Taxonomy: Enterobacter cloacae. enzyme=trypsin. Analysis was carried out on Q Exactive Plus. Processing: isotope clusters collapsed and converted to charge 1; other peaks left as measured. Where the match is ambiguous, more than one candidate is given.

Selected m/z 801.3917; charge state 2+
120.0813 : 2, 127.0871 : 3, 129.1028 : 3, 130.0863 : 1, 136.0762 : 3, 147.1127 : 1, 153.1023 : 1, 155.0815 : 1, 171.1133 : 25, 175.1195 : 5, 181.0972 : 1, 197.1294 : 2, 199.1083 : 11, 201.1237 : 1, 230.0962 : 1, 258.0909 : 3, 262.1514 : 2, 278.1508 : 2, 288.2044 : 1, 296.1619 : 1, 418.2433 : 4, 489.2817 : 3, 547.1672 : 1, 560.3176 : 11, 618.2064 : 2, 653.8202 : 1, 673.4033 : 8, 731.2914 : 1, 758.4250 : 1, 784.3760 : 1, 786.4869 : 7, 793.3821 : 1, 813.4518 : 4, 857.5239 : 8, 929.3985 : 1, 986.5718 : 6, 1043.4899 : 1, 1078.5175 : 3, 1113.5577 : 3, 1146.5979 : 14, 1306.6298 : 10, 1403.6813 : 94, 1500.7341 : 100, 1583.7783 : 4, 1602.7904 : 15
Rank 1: TPPC(cam)C(cam)EALIAAGVSR
ID confidence: firm, 99%
PTMs: carbamidomethylation on C4 and carbamidomethylation on C5
Calculated monoisotopic mass: 1600.7701 Da
Bond coverage: 13 of 14
Observed mass: 1600.769 Da
Stretches of unproven order: G12-V13
Labelled peaks:
171.1133 a2
175.1195 y1
181.0972 b2-18
199.1083 b2
230.0962 internal PC(cam)-28
258.0909 internal PC(cam)
262.1514 y2
278.1508 b3-18
296.1619 b3
418.2433 y4
489.2817 y5
547.1672 internal PC(cam)C(cam)E
560.3176 y6
618.2064 internal PC(cam)C(cam)EA
653.8202 y12^2
673.4033 y7
731.2914 internal PC(cam)C(cam)EAL
786.4869 y8
857.5239 y9
929.3985 b8
986.5718 y10
1146.5979 y11
1306.6298 y12
1403.6813 y13
1500.7341 y14